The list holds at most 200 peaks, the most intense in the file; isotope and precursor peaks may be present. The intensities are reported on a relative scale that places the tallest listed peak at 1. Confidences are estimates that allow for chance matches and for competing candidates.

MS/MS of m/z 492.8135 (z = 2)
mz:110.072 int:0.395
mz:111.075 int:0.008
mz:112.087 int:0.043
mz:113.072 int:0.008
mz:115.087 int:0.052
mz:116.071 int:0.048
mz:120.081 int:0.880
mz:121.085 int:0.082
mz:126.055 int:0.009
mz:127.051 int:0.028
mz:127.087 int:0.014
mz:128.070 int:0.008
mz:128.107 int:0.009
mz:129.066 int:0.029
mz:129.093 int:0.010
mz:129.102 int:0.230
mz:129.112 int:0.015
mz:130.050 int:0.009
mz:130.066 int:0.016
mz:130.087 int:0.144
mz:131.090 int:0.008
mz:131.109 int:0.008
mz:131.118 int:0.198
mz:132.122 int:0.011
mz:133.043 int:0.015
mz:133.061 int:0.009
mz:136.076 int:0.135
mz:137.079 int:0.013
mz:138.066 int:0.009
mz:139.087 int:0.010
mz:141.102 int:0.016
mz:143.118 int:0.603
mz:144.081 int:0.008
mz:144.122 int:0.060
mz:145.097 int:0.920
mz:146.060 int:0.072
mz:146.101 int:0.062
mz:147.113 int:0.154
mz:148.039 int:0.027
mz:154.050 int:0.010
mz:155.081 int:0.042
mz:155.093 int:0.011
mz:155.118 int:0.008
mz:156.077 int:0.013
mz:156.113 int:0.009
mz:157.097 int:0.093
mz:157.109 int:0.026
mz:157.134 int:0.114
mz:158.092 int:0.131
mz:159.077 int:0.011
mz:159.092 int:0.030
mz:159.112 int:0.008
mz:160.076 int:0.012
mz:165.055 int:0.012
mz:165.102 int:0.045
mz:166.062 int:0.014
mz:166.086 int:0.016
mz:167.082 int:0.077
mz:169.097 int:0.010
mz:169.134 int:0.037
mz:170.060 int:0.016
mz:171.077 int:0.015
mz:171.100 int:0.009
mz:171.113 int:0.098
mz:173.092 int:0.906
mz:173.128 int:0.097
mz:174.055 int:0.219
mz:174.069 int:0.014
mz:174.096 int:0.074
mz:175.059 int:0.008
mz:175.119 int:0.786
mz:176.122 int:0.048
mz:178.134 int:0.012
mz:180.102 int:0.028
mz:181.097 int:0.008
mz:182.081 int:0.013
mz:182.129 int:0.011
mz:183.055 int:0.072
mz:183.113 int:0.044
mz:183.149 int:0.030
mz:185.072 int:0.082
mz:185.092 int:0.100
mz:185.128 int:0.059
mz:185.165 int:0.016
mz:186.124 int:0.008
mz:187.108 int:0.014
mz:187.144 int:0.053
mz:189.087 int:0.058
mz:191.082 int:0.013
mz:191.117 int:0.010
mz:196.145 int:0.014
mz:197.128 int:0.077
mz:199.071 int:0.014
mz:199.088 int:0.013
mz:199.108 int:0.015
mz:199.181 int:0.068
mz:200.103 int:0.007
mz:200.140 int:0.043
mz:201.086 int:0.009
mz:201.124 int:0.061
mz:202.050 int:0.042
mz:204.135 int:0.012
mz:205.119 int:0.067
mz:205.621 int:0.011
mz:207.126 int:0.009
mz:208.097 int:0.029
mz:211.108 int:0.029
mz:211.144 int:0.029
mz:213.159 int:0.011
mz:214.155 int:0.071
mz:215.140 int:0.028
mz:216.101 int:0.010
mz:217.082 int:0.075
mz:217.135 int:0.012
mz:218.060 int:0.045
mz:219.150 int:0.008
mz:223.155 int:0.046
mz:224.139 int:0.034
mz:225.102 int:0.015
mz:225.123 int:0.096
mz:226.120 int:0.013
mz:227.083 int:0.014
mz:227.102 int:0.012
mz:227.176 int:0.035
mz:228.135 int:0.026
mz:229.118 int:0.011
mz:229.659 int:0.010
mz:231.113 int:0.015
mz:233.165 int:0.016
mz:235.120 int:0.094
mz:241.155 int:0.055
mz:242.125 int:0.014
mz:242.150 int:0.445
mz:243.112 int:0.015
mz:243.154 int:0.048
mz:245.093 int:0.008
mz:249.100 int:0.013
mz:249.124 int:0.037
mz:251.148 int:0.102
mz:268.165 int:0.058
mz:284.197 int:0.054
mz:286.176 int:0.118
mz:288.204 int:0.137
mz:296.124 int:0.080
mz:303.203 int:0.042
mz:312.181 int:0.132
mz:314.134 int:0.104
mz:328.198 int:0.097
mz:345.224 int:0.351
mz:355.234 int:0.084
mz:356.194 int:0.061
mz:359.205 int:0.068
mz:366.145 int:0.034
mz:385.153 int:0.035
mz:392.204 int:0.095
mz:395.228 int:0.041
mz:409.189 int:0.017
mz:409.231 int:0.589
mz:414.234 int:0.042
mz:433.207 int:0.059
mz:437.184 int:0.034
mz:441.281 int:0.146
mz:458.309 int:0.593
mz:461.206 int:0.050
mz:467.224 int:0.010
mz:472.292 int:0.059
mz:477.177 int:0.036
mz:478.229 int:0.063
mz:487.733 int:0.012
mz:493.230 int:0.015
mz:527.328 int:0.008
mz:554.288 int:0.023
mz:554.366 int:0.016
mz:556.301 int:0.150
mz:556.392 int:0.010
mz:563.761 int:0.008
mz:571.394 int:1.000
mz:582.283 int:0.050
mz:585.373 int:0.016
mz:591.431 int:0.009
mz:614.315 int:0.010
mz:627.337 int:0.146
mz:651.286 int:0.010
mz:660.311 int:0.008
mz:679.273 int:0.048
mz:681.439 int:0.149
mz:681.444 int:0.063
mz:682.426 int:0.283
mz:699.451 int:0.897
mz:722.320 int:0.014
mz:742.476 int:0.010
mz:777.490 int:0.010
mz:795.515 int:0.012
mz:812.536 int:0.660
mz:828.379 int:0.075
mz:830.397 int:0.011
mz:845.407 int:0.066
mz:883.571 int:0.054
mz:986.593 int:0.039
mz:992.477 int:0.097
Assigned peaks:
175.119 → y1 +R
288.204 → y2 +I
345.224 → y3 +G
458.309 → y4 +L
229.659 → y4^2
571.394 → y5 +I
699.451 → y6 +Q
812.536 → y7 +L
883.571 → y8 +A
173.092 → b2 +TA
286.176 → b3 +L
414.234 → b4 +Q
157.109 → y1-H2O
158.092 → y1-NH3
328.198 → y3-NH3
441.281 → y4-NH3
554.366 → y5-NH3
682.426 → y6-NH3
795.515 → y7-NH3
155.081 → b2-H2O
268.165 → b3-H2O
145.097 → a2
143.118 → int LG-CO
157.134 → int AL-CO
171.113 → int LG
185.128 → int AL
199.181 → int IL-CO
214.155 → int LQ-CO
227.176 → int IL
242.150 → int LQ
284.197 → int ILG
355.234 → int LQI
112.087 → imm(R-NH3)
129.112 → imm(R)
144.122 → int LG-CO iso1
146.101 → a2 iso1
176.122 → y1 iso1
243.154 → int LQ iso1
Proposed sequence: TALQILGIR
Posterior probability: 99%
Lower-ranked matches: n/a
Molecular formula: C44H81N13O12
Theoretical neutral mass: 983.6128 Da
Precursor error: -0.3 ppm
Share of listed intensity explained: 53%
Bond coverage: 8 of 8
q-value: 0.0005
Stretches of unproven order: none

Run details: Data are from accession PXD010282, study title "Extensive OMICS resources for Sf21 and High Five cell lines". The study's record names Spodoptera frugiperda and Trichoplusia ni. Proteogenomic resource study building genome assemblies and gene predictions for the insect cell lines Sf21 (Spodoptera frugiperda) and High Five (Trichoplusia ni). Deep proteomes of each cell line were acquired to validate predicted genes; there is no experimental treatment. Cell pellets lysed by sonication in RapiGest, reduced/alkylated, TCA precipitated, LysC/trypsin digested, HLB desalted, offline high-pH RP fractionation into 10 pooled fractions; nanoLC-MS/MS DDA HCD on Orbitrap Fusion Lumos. Sample details: strain: Sf21; material: cells; extract: tryptic peptides, high pH reversed-phase prefractionated; method: MaxQuant Andromeda peak list, HCD FTMS. The digesting enzyme was trypsin. Multiply charged fragments may be listed at their singly charged m/z, since the data were charge-deconvoluted.